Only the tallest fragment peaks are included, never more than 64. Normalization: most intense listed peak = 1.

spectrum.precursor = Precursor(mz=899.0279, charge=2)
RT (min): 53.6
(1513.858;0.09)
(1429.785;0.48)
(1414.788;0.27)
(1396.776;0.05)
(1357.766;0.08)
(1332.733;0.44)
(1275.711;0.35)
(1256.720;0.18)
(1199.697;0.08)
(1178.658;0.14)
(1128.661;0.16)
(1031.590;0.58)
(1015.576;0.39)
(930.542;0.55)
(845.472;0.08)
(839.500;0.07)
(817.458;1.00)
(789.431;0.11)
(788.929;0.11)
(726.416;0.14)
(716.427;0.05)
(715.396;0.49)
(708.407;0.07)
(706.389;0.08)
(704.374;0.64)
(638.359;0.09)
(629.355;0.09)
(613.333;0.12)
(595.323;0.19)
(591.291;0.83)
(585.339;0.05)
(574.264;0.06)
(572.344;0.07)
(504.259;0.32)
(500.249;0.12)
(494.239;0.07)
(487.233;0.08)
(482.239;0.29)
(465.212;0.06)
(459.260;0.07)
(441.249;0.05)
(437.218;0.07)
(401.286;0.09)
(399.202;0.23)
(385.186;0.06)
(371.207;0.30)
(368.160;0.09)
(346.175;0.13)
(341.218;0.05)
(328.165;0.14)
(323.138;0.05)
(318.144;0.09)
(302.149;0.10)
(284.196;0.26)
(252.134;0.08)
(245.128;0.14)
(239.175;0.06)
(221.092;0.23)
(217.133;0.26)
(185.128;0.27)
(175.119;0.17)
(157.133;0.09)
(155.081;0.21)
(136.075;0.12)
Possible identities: {"ALVVGTGAIGLELSDILR": 0.99}
Modifications: none
Elemental formula: C80H141N21O25
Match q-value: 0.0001
Organism: Coprothermobacter proteolyticus
Order not fixed by the main ion series: A1-L2, L13-D15
Peak identities: 175.119 = y1, 401.286 = y3, 716.427 = y6, 845.472 = y7, 1015.576 = y9, 1128.661 = y10, 1199.697 = y11, 1256.720 = y12, 1357.766 = y13, 1414.788 = y14, 1513.858 = y15, 185.128 = b2, 284.196 = b3, 839.500 = b10, 1396.776 = b15, 585.339 = y5-H2O, 157.133 = a2
Likely interfering peptide: YGFPGPFTILISPTMR [z=2] - 221.092 = b2, 368.160 = b3, 465.212 = b4, 504.259 = y4, 591.291 = y5, 704.374 = y6, 817.458 = y7, 930.542 = y8, 1031.590 = y9, 1178.658 = y10, 1275.711 = y11, 1332.733 = y12, 1429.785 = y13

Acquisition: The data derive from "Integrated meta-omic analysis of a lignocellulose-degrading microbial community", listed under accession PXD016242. Sample conditions: organism: SEM1b microbial consortium (Ruminiclostridium thermocellum, Coprothermobacter proteolyticus, Methanothermobacter thermautotrophicus and others); material: cells from culture; medium: spruce cellulose medium; time: 18 h. Enzyme: trypsin. Instrument = Q Exactive; fragmentation = HCD.